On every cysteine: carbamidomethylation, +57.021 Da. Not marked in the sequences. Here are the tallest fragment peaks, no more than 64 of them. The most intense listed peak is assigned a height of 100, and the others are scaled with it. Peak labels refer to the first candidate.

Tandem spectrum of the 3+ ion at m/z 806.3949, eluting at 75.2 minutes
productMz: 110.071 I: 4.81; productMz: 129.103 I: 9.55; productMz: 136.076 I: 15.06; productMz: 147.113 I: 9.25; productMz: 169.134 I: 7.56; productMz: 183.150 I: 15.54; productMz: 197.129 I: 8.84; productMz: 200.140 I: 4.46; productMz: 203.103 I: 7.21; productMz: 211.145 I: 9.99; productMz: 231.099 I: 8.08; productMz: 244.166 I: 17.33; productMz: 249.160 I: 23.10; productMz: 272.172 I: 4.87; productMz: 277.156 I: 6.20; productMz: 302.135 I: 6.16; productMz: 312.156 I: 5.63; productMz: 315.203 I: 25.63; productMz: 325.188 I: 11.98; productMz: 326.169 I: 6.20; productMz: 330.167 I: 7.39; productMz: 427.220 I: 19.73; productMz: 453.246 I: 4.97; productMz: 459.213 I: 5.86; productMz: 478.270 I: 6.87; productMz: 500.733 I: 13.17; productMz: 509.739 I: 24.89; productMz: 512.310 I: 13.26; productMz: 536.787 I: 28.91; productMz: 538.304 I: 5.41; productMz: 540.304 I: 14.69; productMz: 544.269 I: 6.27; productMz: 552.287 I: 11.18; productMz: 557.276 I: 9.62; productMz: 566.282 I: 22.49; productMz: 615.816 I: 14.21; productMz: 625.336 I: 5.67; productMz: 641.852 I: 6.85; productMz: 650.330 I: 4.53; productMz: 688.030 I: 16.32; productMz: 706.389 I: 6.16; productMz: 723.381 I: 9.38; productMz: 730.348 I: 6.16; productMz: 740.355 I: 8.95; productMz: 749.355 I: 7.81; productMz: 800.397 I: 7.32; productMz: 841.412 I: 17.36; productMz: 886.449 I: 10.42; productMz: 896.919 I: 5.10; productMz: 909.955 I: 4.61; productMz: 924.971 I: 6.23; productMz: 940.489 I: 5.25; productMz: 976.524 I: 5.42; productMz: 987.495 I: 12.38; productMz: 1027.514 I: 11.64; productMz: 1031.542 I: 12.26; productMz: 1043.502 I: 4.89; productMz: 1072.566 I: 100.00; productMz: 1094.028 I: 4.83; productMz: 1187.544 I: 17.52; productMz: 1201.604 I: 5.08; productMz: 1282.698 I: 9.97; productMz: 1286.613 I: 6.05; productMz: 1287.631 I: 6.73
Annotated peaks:
y1 +K	147.113
y3 +PA	315.203
y4 +Y	478.270
y5 +F	625.336
y7 +TD	841.412
y8 +V	940.489
y9 +S	1027.514
y10 +C	1187.544
y11 +V	1286.613
b2 +TE	231.099
b3 +A	302.135
b8²⁺	459.213
b9²⁺ +T	509.739
b10²⁺ +L	566.282
b11²⁺ +V	615.816
b16²⁺	896.919
y1-H2O	129.103
y2-H2O	200.140
b9-H2O²⁺	500.733
b10-H2O²⁺	557.276
b13-H2O²⁺	730.348
a2	203.103
prec-H2O³⁺	800.397
immonium H	110.071
immonium Y	136.076
What it could be:
#1 TEALNHHNTLVCSVTDFYPAK | very strong, 99%
Modifications: only the fixed ones; Elemental formula: C106H161N29O34S; Theoretical neutral mass: 2416.1481 Da; Intensity explained: 36%; Neutral mass: 2416.163 Da; Order not fixed by the main ion series: T1-E2, L4-N8, T15-D16, P19-A20
Likely interfering peptide: LTDPIPTTETSIAPR, charge 2, m/z 806.43; its peaks: y2 272.172, b3 330.167, b4 427.220, b5 540.304, y10 1072.566, y12 1282.698

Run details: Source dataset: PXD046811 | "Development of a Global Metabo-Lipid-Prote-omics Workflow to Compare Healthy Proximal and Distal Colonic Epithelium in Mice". The sample was obtained from Mus musculus. Sample conditions: genotype: wild type; health: healthy. Enzymatic digestion was performed using trypsin. Data were collected with HCD fragmentation on Q Exactive HF-X.